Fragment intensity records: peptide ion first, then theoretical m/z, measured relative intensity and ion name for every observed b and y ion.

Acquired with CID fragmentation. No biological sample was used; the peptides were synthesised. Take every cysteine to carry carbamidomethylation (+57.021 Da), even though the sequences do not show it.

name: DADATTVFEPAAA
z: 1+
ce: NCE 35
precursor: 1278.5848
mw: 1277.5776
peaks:
458.225=3 y5 / 575.231=2 b6 / 605.293=26 y6 / 674.299=12 b7 / 704.361=4 y7 / 821.368=17 b8 /
906.457=7 y9 / 950.410=100 b9 / 977.494=2 y10 / 1047.463=1 b10 / 1118.500=24 b11 / 1163.558=3 y12 /
1189.537=79 b12
//

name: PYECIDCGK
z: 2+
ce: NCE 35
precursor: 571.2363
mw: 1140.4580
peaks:
204.134=2 y2 / 261.123=23 b2 / 364.165=41 y3 / 390.166=23 b3 / 479.192=22 y4 / 522.710=5 y8++ /
550.197=11 b4 / 592.276=13 y5 / 663.281=7 b5 / 752.307=49 y6 / 778.308=34 b6 / 881.349=100 y7 /
938.338=2 b7 / 995.360=2 b8 / 1044.412=28 y8
//

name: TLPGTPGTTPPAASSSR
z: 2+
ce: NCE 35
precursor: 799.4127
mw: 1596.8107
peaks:
470.261=2 b5 / 564.786=3 y12++ / 615.310=1 y13++ / 692.347=100 y15++ / 772.395=6 y8 / 826.430=1 b9 /
873.442=1 y9 / 1128.564=11 y12
//

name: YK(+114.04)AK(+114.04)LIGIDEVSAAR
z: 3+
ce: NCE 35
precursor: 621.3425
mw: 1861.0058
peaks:
246.156=4 y2 / 317.193=10 y3 / 360.195=1 b4++ / 374.185=2 y7++ / 404.225=56 y4 / 406.208=20 b2 /
416.737=10 b5++ / 430.727=6 y8++ / 459.238=43 y9++ / 473.279=38 b6++ / 477.246=11 b3 / 501.790=15 b7++ /
503.294=43 y5 / 515.780=12 y10++ / 558.332=39 b8++ / 572.322=8 y11++ / 632.336=31 y6 / 680.367=29 b10++ /
693.391=9 y12++ / 719.383=15 b4 / 728.910=27 y13++ / 729.901=49 b11++ / 747.363=100 y7 / 773.417=15 b12++ /
808.936=9 b13++ / 832.468=25 b5 / 844.454=7 b14++ / 849.979=3 y14++ / 860.447=22 y8 / 917.469=72 y9 /
945.552=23 b6 / 1002.573=8 b7 / 1030.553=6 y10 / 1115.657=3 b8 / 1143.637=1 y11
//

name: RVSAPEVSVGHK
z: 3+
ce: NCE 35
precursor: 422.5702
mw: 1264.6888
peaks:
147.113=2 y1 / 256.177=3 b2 / 264.150=3 y5++ / 313.685=9 y6++ / 320.674=2 b6++ / 341.193=7 y3 /
370.208=2 b7++ / 414.246=21 b4 / 440.262=5 y4 / 511.299=100 b5 / 527.294=24 y5 / 560.299=10 b11++ /
626.362=8 y6 / 640.341=19 b6 / 739.410=3 b7 / 755.405=1 y7
//

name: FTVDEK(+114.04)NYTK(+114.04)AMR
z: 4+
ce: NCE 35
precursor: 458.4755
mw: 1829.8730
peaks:
175.119=3 y1 / 249.123=15 b2 / 295.153=1 y6+++ / 306.159=8 y2 / 310.171=15 y4++ / 360.695=21 y5++ /
377.197=24 y3 / 413.880=7 y8+++ / 417.703=4 b6++ / 442.226=19 y6++ / 463.219=3 b4 / 474.725=2 b7++ /
485.569=4 b10+++ / 495.237=10 y10+++ / 499.248=15 y7++ / 509.248=7 b11+++ / 528.260=100 y11+++ / 556.256=8 b8++ /
561.942=13 y12+++ / 592.261=5 b5 / 606.780=2 b9++ / 619.334=6 y4 / 620.317=6 y8++ / 684.838=5 y9++ /
720.382=4 y5 / 742.352=8 y10++
//

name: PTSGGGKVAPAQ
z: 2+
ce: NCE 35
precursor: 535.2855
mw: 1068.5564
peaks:
199.108=18 b2 / 218.114=6 y2 / 286.140=6 b3 / 315.166=55 y3 / 343.161=3 b4 / 364.208=1 y8++ /
386.203=14 y4 / 392.719=1 y9++ / 400.183=1 b5 / 426.732=27 b10++ / 436.235=3 y10++ / 457.204=4 b6 /
462.251=13 b11++ / 485.272=2 y5 / 486.759=5 y11++ / 585.299=7 b7 / 613.367=4 y6 / 670.388=9 y7 /
684.367=12 b8 / 727.410=15 y8 / 755.405=90 b9 / 784.431=39 y9 / 852.457=3 b10 / 871.463=100 y10 /
923.495=37 b11 / 972.511=13 y11
//

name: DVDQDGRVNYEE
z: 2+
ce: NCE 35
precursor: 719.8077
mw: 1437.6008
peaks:
215.103=2 b2 / 277.103=9 y2 / 330.130=3 b3 / 393.672=1 b7++ / 405.193=2 y6++ / 440.166=12 y3 /
443.207=5 b8++ / 458.188=4 b4 / 491.217=1 y8++ / 500.228=4 b9++ / 554.209=16 y4 / 555.247=11 y9++ /
573.215=18 b5 / 581.760=20 b10++ / 612.760=28 y10++ / 630.237=4 b6 / 646.281=100 b11++ / 653.278=19 y5 /
662.294=4 y11++ / 786.338=19 b7 / 809.379=2 y6 / 866.400=9 y7 / 885.406=27 b8 / 981.427=12 y8 /
999.449=28 b9 / 1109.486=3 y9 / 1162.512=49 b10 / 1224.513=5 y10 / 1291.555=9 b11
//

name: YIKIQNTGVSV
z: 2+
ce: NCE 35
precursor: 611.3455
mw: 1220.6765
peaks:
205.118=38 y2 / 277.155=20 b2 / 304.187=2 y3 / 361.208=5 y4 / 405.250=12 b3 / 459.756=5 b8++ /
462.256=15 y5 / 473.272=1 y9++ / 509.290=20 b9++ / 518.334=18 b4 / 529.814=3 y10++ / 552.806=49 b10++ /
576.299=42 y6 / 646.392=49 b5 / 704.357=16 y7 / 760.435=18 b6 / 817.441=39 y8 / 861.483=15 b7 /
918.504=11 b8 / 945.536=83 y9 / 1017.573=100 b9 / 1058.620=1 y10 / 1104.605=2 b10
//